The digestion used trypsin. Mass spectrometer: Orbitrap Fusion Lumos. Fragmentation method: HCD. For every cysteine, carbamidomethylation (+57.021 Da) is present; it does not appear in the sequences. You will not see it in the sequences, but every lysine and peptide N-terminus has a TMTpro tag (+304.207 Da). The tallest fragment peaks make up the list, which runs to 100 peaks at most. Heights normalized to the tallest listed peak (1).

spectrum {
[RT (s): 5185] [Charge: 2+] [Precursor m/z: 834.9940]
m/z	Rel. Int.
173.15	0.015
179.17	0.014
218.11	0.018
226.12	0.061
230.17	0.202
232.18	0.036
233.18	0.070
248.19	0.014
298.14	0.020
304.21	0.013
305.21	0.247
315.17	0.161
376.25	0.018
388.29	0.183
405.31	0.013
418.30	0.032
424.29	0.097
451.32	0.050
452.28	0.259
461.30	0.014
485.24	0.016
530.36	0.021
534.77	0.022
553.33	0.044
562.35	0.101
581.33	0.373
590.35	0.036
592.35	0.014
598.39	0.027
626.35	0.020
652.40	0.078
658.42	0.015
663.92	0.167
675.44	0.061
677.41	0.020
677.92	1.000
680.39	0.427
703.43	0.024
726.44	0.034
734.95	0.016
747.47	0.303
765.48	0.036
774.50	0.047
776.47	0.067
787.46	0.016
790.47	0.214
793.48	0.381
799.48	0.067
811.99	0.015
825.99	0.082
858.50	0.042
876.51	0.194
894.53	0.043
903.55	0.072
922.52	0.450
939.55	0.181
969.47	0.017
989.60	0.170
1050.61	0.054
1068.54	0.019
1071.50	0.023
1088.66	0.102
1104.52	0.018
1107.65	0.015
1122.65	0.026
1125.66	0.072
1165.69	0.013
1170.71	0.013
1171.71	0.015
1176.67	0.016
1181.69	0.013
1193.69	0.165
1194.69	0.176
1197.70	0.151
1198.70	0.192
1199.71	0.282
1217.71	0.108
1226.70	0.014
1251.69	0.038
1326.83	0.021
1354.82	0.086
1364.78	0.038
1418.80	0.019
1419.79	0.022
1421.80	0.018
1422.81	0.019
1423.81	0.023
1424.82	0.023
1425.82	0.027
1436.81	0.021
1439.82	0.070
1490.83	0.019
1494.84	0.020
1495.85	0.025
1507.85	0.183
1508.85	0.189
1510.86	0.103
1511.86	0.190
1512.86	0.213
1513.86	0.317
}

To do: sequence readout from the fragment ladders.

Precursor at m/z 834.9940 and 2+, hence neutral mass 1667.973 Da.

y ions: C-terminus first, starting mass water plus a proton (19.018):
y2 218.11: +199.09 = maybe A + Q; order not shown
y3 315.17: +97.06 = P
y4 747.47: +432.30 = K(+304.21)
y5 876.51: +129.04 = E
y6 989.60: +113.09 = L/I
y7 1088.66: +99.06 = V
y8 1217.71: +129.05 = E
Difference between MH+ and the last y ion: 451.27 = F with the terminal +304.21

b series (read from the N-terminus; start 1.007, a proton):
b1 452.28: +451.27 = F with the terminal +304.21
b2 581.33: +129.05 = E
b3 680.39: +99.06 = V
b4 793.48: +113.09 = L/I
b5 922.52: +129.04 = E
b6 1354.82: +432.30 = K(+304.21)
From the final b ion to the full peptide (MH+, water subtracted): 296.15 = unidentified residues

Reading, N- to C-terminus: FEVLEKP{199.09} (unresolved stretches are given as masses). Mass does not tell L from I, so L stands for either.

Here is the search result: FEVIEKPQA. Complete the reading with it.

The gap of 199.09 is QA, calculated 199.096.
Peptide mass: 1667.974 Da (calculated).

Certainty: very high, 99%
Peak labels:
b6++ 677.92
b5+ 922.52
b3+ 680.39
b4+ 793.48
b2+ 581.33
y4+ 747.47
y8-H2O+ 1199.71
b1+ 452.28
cleaved tag 305.21
b8++ 790.47
y5+ 876.51
y6+ 989.60
y3+ 315.17
y8+ 1217.71
y7+ 1088.66
internal-EK 562.35
a1+ 424.29
b6+ 1354.82
parent-H2O++ 825.99
a3+ 652.40
internal-IEK 675.44
internal-PQ 226.12
internal-VIEK 774.50
a2+ 553.33
a5+ 894.53
y5-H2O+ 858.50
a4+ 765.48
b7++ 726.44
internal-KP 530.36
a6+ 1326.83
y3-NH3+ 298.14
y2+ 218.11
internal-EKPQ 787.46
internal-KPQ 658.42